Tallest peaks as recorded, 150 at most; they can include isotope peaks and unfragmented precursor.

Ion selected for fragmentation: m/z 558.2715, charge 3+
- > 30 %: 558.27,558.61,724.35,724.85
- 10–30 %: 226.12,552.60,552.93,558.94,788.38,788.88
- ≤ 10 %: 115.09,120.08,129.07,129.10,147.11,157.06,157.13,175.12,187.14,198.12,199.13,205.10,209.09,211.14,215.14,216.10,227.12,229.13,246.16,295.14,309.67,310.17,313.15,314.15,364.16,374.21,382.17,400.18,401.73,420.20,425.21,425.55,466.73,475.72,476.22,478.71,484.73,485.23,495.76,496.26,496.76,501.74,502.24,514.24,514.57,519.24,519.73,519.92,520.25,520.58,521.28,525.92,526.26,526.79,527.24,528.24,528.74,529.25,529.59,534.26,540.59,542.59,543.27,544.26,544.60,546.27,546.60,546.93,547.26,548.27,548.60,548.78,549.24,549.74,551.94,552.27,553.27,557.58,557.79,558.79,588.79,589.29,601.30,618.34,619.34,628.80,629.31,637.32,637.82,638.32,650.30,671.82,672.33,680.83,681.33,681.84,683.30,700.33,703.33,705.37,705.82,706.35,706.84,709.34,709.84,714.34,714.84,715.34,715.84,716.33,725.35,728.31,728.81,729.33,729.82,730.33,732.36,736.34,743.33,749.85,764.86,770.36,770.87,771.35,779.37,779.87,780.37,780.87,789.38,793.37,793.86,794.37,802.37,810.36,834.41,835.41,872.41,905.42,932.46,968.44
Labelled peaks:
175.12 y1 +R
246.16 y2 +A
374.21 y3 +Q
521.28 y4 +F
618.34 y5 +P
309.67 y5++
705.37 y6 +S
834.41 y7 +E
495.76 y8++ +R
588.79 y10++ +AD
637.32 y11++ +P
680.83 y12++ +S
724.35 y13++ +S
788.38 y14++ +Q
525.92 y14+++
226.12 b2 +PQ
313.15 b3 +S
400.18 b4 +S
683.30 b7 +PAD
420.20 b8++ +R
968.44 b9 +E
484.73 b9++
528.24 b10++ +S
650.30 b12++ +PF
749.85 b14++ +QA
229.13 y2-NH3
544.26 y9-H2O++
628.80 y11-NH3++
715.34 y13-H2O++
779.37 y14-H2O++
779.87 y14-NH3++
209.09 b2-NH3
295.14 b3-H2O
382.17 b4-H2O
475.72 b9-H2O++
519.73 b10-NH3++
705.82 b13-NH3++
198.12 a2
552.27 p-H2O+++
552.60 p-NH3+++
558.27 p+++
216.10 internal-QS
120.08 F immonium
199.13 a2 isotope
227.12 b2 isotope
310.17 y5++ isotope
314.15 b3 isotope
476.22 b9-H2O++ isotope
485.23 b9++ isotope
496.26 y8++ isotope
496.76 y8++ 2nd isotope
526.26 y14+++ isotope
528.74 b10++ isotope
552.93 p-NH3+++ isotope
553.27 p-NH3+++ 2nd isotope
558.61 p+++ isotope
558.94 p+++ 2nd isotope
589.29 y10++ isotope
619.34 y5 isotope
629.31 y11-NH3++ isotope
637.82 y11++ isotope
638.32 y11++ 2nd isotope
681.33 y12++ isotope
681.84 y12++ 2nd isotope
715.84 y13-H2O++ isotope
724.85 y13++ isotope
725.35 y13++ 2nd isotope
780.37 y14-NH3++ isotope
780.87 y14-NH3++ 2nd isotope
788.88 y14++ isotope
789.38 y14++ 2nd isotope
Rank 1: PQSSPADRESPFQAR (confidence 99%)
Modifications: none
Theoretical neutral mass: 1671.7965 Da
Intensity explained: 93%
Cleavages seen: 13 of 14
Observed mass: 1671.793 Da
Order not fixed by the main ion series: A6-D7

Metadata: Sample conditions: run type: standard. Fragmentation: HCD. The sample consists of synthetic peptides.